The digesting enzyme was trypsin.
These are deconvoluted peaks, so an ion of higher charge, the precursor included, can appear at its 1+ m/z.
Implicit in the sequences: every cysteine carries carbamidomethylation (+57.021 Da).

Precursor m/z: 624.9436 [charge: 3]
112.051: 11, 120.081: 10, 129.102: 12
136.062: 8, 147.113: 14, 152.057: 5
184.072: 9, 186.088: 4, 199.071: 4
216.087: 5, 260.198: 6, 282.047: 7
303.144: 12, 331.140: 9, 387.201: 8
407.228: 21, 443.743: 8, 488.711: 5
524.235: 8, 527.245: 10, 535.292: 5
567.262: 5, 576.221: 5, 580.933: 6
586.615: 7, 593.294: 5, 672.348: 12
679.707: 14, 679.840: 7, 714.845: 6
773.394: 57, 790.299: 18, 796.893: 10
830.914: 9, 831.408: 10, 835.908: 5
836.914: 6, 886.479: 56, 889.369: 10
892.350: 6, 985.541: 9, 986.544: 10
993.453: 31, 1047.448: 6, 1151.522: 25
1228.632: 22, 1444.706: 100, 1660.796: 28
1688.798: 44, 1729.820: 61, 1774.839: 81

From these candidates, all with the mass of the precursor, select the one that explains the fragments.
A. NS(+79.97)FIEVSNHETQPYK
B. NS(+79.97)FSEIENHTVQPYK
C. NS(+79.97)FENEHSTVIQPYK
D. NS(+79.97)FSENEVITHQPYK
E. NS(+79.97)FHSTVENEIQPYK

Candidate D.

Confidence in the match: 98%
Peak identities: F immonium 120.081 | y1-H2O 129.102 | y1 147.113 | b2-H3PO4 184.072 | b2 282.047 | b3-H3PO4 331.140 | y6^2 387.201 | y3 407.228 | y7^2 443.743 | y4 535.292 | y5 672.348 | y6 773.394 | b7-H3PO4 790.299 | y7 886.479 | b8-H3PO4 889.369 | y8 985.541 | y8 13C 986.544 | y10 1228.632 | y12 1444.706 | y14-H3PO4 1660.796